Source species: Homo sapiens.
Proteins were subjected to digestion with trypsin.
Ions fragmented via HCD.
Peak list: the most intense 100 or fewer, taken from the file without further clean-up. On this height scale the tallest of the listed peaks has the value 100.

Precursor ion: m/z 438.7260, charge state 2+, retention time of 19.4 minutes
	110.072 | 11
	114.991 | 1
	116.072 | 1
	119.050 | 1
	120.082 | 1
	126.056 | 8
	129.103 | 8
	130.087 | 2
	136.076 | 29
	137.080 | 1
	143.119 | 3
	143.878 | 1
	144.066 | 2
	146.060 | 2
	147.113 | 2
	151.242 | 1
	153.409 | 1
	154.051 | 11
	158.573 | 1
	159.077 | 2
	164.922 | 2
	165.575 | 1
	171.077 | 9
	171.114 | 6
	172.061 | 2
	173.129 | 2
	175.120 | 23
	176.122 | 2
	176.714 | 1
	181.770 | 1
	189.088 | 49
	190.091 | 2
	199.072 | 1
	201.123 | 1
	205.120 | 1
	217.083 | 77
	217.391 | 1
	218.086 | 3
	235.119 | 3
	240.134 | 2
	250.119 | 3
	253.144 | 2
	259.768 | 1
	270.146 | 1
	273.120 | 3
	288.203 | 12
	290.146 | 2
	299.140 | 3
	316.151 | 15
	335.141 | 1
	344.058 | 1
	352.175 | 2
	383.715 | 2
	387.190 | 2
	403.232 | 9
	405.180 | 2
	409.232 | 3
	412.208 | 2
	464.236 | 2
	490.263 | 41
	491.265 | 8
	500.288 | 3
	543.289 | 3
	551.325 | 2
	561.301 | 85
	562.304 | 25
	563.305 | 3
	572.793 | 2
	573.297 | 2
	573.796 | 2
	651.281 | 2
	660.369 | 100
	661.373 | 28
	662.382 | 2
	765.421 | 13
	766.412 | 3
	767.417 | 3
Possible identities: {"SEVASIDR": "99%"}
Modified residues: none
Precursor mass error: +2.9 ppm
Intensity explained: 74%
Bond coverage: 6 of 7
From protein: AT-rich interactive domain-containing protein 4B (ARID4B, Q4LE39)
Annotated peaks:
| m/z | ion |
|---|---|
| 660.369 | y(6) |
| 561.301 | y(5) |
| 217.083 | b(2) |
| 189.088 | a(2) |
| 490.263 | y(4) |
| 661.373 | y(6) 13C |
| 562.304 | y(5) 13C |
| 175.120 | y(1) |
| 316.151 | b(3) |
| 403.232 | y(3) |
| 491.265 | y(4) 13C |
| 171.114 | int VA |
| 218.086 | b(2) 13C |
| 563.305 | y(5) 13C2 |
| 143.119 | int VA-CO |
| 273.120 | y(2)-NH3 |
| 543.289 | y(5)-H2O |
| 190.091 | a(2) 13C |
| 662.382 | y(6) 13C2 |
| 290.146 | y(2) |
| 159.077 | int AS |
| 173.129 | int SI-CO |
| 176.122 | y(1) 13C |
| 387.190 | b(4) |
| 201.123 | int SI |
| 199.072 | b(2)-H2O |